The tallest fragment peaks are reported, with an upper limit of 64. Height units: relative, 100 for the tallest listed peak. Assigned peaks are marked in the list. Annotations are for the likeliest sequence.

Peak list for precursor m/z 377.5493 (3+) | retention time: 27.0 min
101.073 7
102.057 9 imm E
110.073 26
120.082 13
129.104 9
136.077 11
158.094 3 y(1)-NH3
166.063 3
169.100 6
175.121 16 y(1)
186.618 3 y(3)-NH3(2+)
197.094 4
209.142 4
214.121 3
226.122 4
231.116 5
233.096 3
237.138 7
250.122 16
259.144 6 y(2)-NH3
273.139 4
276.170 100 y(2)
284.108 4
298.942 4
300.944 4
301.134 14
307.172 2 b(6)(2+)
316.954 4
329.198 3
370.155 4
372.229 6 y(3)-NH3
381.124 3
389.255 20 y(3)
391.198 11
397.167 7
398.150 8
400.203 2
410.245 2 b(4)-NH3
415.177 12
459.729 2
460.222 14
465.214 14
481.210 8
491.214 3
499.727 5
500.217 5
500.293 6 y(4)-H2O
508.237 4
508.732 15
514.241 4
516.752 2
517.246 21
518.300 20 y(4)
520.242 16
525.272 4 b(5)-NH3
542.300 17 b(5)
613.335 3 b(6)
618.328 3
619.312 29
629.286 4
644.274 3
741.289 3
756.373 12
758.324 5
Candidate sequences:
1. KIANDAEITR - 99%
Modified residues: none
Molecular formula: C47H83N15O17
Error: +15.0 ppm
Intensity explained: 36%
Cleavages seen: 5 of 9
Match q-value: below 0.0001
Source protein: DNA polymerase III PolC-type (polC, A0AB35G065)
Taxon: Leuconostoc gelidum
Precursor neutral mass: 1129.626 Da
Residues the ladder does not order: K1-D5

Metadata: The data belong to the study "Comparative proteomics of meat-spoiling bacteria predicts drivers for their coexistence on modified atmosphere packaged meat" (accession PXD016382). The sample: material: bacterial cells; medium: meat simulation medium; time: exponential growth phase. Peptides were generated by digestion with trypsin. The peptide ions were fragmented by HCD; the mass spectrometer was Q Exactive HF-X.